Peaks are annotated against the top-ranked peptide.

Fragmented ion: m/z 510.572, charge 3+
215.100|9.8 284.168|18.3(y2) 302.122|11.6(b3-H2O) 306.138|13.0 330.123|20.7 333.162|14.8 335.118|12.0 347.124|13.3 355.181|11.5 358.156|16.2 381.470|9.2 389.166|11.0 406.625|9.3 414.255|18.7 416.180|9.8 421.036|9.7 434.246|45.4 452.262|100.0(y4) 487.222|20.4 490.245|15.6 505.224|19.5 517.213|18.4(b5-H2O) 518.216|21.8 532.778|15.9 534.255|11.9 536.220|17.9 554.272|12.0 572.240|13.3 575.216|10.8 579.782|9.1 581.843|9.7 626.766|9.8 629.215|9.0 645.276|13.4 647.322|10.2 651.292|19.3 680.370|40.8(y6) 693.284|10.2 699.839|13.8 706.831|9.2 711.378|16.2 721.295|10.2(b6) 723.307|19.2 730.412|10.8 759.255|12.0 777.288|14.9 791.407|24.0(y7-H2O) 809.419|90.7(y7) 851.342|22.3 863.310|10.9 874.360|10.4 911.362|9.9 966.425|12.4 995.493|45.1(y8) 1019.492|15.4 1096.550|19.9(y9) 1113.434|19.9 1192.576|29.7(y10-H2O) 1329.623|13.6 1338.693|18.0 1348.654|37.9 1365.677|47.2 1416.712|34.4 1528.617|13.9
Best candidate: TSMNTWEDIPAHK
Chance of being right: 99%
Elemental formula: C66H100N18O22S
Bonds covered: 6 of 12
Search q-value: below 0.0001
Protein's organism: Flavobacterium johnsoniae
Residues whose order the peaks leave open: T1-N4, D8-I9, P10-A11, H12-K13

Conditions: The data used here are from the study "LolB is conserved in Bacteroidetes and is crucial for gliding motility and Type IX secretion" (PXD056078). Material from Flavobacterium johnsoniae was analysed. Protease for the digest: trypsin. Instrument of acquisition: timsTOF Pro.